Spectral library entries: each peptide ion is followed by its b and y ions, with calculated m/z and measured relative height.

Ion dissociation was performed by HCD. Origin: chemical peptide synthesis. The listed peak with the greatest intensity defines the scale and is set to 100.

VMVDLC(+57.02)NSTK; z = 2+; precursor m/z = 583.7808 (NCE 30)
936.445, 100 [y8] | 837.377, 61 [y7]
231.116, 54 [b2] | 722.350, 25 [y6]
609.266, 16 [y5] | 1067.486, 16 [y9]
449.235, 6 [y4] | 335.193, 4 [y3]
468.726, 4 [y8^2+] | 147.113, 3 [y1]
534.247, 3 [y9^2+] | 248.160, 2 [y2]
330.185, 2 [b3] | 445.212, 2 [b4]
361.679, 1 [y6^2+]

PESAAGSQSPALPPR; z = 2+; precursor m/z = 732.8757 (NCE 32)
369.224, 100 [y3] | 1009.543, 63 [y10]
227.103, 44 [b2] | 1238.649, 44 [y13]
1080.580, 38 [y11] | 314.135, 29 [b3]
650.398, 27 [y6] | 1151.617, 23 [y12]
737.430, 21 [y7] | 952.521, 18 [y9]
385.172, 17 [b4] | 175.119, 14 [y1]
865.489, 14 [y8] | 456.209, 13 [b5]
1096.527, 10 [b12] | 1367.691, 8 [y14]
272.172, 7 [y2] | 482.309, 6 [y4]
815.353, 6 [b9] | 983.443, 4 [b11]
513.230, 3 [b6] | 553.346, 3 [y5]
728.321, 3 [b8] | 600.262, 2 [b7]

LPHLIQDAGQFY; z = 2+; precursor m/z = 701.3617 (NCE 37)
461.287, 100 [b4] | 329.150, 98 [y2]
182.081, 90 [y1] | 348.203, 88 [b3]
817.457, 55 [b7] | 574.371, 53 [b5]
1073.574, 53 [b10] | 945.515, 45 [b9]
888.494, 42 [b8] | 702.430, 29 [b6]
409.232, 27 [b7^2+] | 444.751, 5 [b8^2+]
211.144, 4 [b2] | 473.261, 4 [b9^2+]
351.719, 3 [b6^2+] | 1220.642, 3 [b11]
537.291, 2 [b10^2+]

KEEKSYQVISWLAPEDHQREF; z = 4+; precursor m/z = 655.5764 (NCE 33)
529.239, 100 [y8^2+] | 1057.470, 46 [y8]
564.757, 41 [y9^2+] | 716.347, 21 [y5]
621.299, 17 [y10^2+] | 757.855, 16 [y12^2+]
496.756, 15 [b8^2+] | 1128.507, 14 [y9]
579.289, 12 [y4] | 358.677, 11 [y5^2+]
166.086, 10 [y1] | 416.191, 10 [y6^2+]
714.339, 10 [y11^2+] | 831.374, 9 [y6]
447.222, 8 [b7^2+] | 451.230, 8 [y3]
992.505, 8 [b8] | 893.436, 7 [b7]
515.282, 6 [b4] | 553.298, 6 [b9^2+]
960.417, 6 [y7] | 258.145, 5 [b2]
383.193, 5 [b6^2+] | 814.397, 5 [y13^2+]
480.712, 4 [y7^2+] | 596.814, 4 [b10^2+]
765.378, 3 [b6] | 226.119, 2 [y3^2+]
460.238, 2 [b11^3+] | 602.314, 2 [b5]
689.854, 2 [b11^2+] | 1105.589, 2 [b9]
398.212, 1 [b10^3+] | 863.931, 1 [y14^2+]
1241.591, 1 [y10]

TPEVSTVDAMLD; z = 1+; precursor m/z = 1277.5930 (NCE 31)
328.150, 100 [b3] | 427.219, 82 [b4]
829.394, 72 [b8] | 900.431, 49 [b9]
514.251, 41 [b5] | 199.108, 35 [b2]
615.298, 21 [b6] | 714.367, 20 [b7]
1031.471, 18 [b10]